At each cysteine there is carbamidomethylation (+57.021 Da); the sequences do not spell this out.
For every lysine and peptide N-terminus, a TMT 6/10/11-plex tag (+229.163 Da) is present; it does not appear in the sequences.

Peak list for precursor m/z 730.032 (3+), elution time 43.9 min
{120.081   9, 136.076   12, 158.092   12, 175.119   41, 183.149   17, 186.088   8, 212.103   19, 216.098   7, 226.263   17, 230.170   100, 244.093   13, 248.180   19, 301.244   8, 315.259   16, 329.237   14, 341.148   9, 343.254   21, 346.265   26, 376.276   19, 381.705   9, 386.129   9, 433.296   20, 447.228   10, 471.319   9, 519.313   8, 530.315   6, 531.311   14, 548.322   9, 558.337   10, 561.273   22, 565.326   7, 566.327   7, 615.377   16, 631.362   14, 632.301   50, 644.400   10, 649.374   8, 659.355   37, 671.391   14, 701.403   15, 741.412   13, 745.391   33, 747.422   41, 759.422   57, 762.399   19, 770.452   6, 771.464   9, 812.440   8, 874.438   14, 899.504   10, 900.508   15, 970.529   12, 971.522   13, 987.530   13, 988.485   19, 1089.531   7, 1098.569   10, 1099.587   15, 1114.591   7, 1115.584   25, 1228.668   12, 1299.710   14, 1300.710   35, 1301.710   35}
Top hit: VW[Oxidation]LDPNETNEIANANSR
Confidence: 0.90
Mods: oxidation on W2
Molecular formula: C90[13C]4H147N26[15N]O33
Intensity explained: 39%
Bonds covered: 13 of 16
Protein: Large ribosomal subunit protein eL19 (RPL19, P84098)
Position in protein: 22-38
Observed mass: 2187.074 Da
Interpreted peaks: [(158.092, "y1-NH3+"), (175.119, "y1+"), (230.170, "intact tag"), (301.244, "a1+"), (329.237, "b1+"), (341.148, "int. PNE"), (447.228, "y4+"), (531.311, "b2+"), (561.273, "y5+"), (632.301, "y6+"), (644.400, "b3+"), (741.412, "b4-H2O+"), (745.391, "y7+"), (759.422, "b4+"), (874.438, "y8+"), (970.529, "b6+"), (988.485, "y9+"), (1089.531, "y10+")]

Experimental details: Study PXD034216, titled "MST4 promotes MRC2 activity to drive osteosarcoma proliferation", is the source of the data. Organism of origin: Homo sapiens. The proteins had been digested by trypsin. Note that the data were acquired on Orbitrap Fusion with HCD fragmentation.